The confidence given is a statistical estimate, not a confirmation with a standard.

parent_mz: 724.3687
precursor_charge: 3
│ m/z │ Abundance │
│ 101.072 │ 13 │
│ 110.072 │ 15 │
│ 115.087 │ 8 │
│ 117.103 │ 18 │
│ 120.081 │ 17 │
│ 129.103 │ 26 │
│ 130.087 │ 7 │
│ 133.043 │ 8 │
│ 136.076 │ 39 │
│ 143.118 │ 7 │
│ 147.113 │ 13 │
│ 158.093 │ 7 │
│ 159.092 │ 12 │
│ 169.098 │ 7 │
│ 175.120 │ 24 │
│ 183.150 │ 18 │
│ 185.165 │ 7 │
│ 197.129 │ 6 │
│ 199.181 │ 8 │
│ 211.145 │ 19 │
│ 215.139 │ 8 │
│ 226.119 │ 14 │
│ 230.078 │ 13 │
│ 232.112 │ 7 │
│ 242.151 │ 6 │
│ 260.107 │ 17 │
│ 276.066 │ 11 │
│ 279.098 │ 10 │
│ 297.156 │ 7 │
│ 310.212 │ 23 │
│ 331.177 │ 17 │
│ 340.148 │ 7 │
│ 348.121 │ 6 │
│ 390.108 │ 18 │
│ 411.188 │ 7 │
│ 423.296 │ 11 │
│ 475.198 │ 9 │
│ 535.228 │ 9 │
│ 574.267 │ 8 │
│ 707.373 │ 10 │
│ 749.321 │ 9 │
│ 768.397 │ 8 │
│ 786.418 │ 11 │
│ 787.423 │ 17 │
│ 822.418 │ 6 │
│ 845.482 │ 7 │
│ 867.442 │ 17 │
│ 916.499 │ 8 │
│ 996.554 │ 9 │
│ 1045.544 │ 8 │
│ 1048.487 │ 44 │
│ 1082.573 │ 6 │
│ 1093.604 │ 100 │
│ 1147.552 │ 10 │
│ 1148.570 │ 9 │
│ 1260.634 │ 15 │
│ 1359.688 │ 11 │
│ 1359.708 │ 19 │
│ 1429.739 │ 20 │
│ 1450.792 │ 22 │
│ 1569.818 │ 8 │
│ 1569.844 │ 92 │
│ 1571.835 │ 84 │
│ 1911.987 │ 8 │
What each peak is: 1569.844 is y14 | 1048.487 is y9 | 175.120 is y1 | 310.212 is PIV internal | 1359.708 is y12 | 390.108 is C(cam)DN internal | 260.107 is b2 | 1260.634 is y11 | 423.296 is IPIV internal | 1147.552 is y10 | 535.228 is y4 | 749.321 is y6 | 133.043 is imm C(cam) | 1911.987 is y17 | 232.112 is a2 | 158.093 is y1-NH3
Possible sequences:
  VC(cam)DNIPIVLVGNKVDC(cam)AER - near certain
Mods: carbamidomethylation on C2 and carbamidomethylation on C16; Elemental formula: C91H155N27O30S2; Backbone bonds with an ion: 9 of 18; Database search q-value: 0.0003; Measured neutral mass: 2170.084 Da

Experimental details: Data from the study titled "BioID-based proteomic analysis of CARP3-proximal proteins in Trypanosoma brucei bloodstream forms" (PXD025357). The sample comes from Trypanosoma brucei. The protease used was trypsin. Measured on Q Exactive. Multiply charged fragments may be listed at their singly charged m/z, since the data were charge-deconvoluted.